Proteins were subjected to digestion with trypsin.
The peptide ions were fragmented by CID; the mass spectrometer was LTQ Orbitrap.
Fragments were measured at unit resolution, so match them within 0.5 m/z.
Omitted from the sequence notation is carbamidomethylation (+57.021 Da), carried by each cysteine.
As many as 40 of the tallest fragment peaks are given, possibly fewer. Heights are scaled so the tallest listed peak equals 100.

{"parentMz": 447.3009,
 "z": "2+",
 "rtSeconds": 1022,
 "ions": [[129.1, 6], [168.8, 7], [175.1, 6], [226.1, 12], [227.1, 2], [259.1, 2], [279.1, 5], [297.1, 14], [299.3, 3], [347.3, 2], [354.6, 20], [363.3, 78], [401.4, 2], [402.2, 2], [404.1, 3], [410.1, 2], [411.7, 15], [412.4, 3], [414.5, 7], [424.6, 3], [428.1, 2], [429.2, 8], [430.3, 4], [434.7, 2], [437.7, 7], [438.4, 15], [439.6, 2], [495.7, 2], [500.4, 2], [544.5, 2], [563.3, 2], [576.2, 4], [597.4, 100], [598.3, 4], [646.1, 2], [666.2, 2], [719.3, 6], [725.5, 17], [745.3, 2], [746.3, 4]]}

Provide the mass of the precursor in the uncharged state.
Using (m/z − 1.00728) × 2, the mass is 892.587 Da.

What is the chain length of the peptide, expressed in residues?
Residues: 8.

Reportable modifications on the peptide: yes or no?
No.

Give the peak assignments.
[(175.1, "y1 +R"), (597.4, "y5"), (299.3, "y5 2+"), (725.5, "y6 +K"), (363.3, "y6 2+"), (411.7, "y7 2+ +P"), (297.1, "b3 +APK"), (719.3, "b7"), (279.1, "b3-H2O"), (438.4, "parent-H2O 2+"), (598.3, "y5 M+1")]

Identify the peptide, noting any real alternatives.
APKPVLLR
Estimated probability: 0.99

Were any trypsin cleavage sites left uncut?
None.